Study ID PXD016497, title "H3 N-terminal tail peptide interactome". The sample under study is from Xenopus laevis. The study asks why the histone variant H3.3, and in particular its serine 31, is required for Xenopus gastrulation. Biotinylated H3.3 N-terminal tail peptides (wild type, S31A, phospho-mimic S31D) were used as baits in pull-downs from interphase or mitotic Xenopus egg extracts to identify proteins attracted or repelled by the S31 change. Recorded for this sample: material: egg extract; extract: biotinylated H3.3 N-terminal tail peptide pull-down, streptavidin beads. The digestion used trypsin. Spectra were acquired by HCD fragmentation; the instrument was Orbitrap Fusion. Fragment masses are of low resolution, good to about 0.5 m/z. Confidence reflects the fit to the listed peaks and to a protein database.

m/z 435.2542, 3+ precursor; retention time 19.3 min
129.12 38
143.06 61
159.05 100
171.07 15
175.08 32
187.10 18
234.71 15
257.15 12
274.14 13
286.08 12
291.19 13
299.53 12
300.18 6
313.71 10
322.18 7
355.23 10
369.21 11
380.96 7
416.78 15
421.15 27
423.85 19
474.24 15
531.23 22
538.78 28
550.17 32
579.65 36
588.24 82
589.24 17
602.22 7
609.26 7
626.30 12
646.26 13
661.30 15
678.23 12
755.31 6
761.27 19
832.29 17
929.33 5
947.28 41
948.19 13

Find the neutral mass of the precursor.
1302.741 Da = 3 × (m/z − 1.00728).

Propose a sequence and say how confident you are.
KVRELQEFVR, probability 0.99

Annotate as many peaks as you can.
175.08 is y1 | 257.15 is b4²⁺ or y2-NH3 | 274.14 is y2 | 313.71 is b5²⁺ | 369.21 is b6-NH3²⁺ or b6-H2O²⁺ | 421.15 is y3 | 538.78 is y8²⁺ | 550.17 is y4 | 588.24 is y9²⁺ | 609.26 is b5-NH3 | 626.30 is b5 | 661.30 is y5-NH3 | 678.23 is y5